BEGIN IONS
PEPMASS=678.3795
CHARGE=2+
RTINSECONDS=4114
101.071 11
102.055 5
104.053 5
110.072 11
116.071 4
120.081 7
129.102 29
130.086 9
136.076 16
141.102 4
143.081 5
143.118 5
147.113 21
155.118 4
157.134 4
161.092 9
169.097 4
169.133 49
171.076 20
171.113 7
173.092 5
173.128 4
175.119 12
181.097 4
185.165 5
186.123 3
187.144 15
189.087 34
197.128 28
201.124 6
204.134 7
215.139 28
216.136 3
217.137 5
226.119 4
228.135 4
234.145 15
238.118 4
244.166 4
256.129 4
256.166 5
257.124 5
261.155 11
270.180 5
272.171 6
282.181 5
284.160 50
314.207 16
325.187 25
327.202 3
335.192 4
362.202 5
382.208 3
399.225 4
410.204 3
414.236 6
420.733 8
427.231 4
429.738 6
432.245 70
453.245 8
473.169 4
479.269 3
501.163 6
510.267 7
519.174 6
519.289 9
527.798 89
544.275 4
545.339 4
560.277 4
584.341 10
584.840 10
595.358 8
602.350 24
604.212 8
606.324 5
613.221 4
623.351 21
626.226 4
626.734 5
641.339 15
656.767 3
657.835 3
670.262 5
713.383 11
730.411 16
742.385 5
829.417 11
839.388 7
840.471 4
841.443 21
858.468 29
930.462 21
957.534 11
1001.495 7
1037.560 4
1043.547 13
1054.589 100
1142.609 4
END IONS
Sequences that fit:
#1 STIPVQQGLPTSK (99%)
Precursor error: -0.9 ppm
Explained intensity: 70%
Bonds covered: 10 of 12
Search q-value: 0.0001
Protein match: Zinc finger FYVE domain-containing protein 16 (ZFYVE16, Q7Z3T8)
Residues: 615-627
Peak identities:
101.071: immonium Q
129.102: y1-H2O
130.086: y1-NH3
143.118: internal GL-CO
147.113: y1
161.092: a2
169.133: internal PV-CO
171.076: b2-H2O
171.113: internal GL
187.144: internal TI-CO
189.087: b2
197.128: internal PV
215.139: internal TI
216.136: y2-H2O
228.135: internal VQ
234.145: y2
257.124: internal QQ
284.160: b3-H2O
325.187: internal PVQ
335.192: y3
399.225: b4
414.236: y4-H2O
420.733: y8-H2O^2
427.231: internal QQGL
429.738: y8^2
432.245: y4
453.245: internal PVQQ
479.269: y9^2
510.267: internal PVQQG
519.289: y10-NH3^2
527.798: y10^2
584.341: y11^2
584.840: y11^2 M+1
602.350: y6
623.351: internal PVQQGL
713.383: y7-NH3
730.411: y7
841.443: y8-NH3
858.468: y8
957.534: y9
1037.560: y10-NH3
1054.589: y10

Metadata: Species in the dataset: Homo sapiens and Mus musculus. Proteins were proteolysed with trypsin. Recorded on Q Exactive.